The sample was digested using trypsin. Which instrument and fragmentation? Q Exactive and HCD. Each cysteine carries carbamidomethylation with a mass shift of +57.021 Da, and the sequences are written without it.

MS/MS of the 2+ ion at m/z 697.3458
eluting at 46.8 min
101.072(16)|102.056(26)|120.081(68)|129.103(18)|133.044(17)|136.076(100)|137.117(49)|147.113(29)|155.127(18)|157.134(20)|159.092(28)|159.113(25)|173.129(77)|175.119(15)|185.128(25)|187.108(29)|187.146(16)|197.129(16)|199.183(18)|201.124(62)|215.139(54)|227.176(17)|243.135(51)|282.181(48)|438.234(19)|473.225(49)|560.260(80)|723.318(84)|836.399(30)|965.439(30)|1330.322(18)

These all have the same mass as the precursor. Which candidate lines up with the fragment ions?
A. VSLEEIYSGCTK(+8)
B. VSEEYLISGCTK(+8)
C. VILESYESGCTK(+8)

VSLEEIYSGCTK(+8), listed as A. Looking at matched b and y ions, we get 7 for A, 4 for B and 3 for C.

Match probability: 99%
Explained peaks: [(102.056, "immonium E"), (133.044, "immonium C(cam)"), (136.076, "immonium Y"), (137.117, "y1-H2O"), (155.127, "y1"), (159.113, "a2"), (173.129, "SL-CO internal"), (187.108, "b2"), (201.124, "SL internal"), (215.139, "LE-CO internal"), (243.135, "LE internal"), (282.181, "b3-H2O"), (473.225, "y4"), (560.260, "y5"), (723.318, "y6"), (836.399, "y7"), (965.439, "y8")]